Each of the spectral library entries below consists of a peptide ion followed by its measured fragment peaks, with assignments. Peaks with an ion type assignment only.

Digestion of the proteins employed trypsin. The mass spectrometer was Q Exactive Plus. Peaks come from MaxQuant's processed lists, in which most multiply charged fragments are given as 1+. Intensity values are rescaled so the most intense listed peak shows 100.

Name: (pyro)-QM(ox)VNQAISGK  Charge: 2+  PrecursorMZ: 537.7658
84.045	9	a1
84.081	32	K-NH3 immonium
86.097	100	L/I immonium
129.102	25	y1-H2O
130.086	7	y1-NH3
147.113	13	y1
195.078	5	b2-CH4SO
204.135	6	y2
243.110	5	internal NQ
259.075	24	b2
291.165	33	y3
358.138	4	b3
404.253	5	y4
717.396	5	y7
Conf.: 99%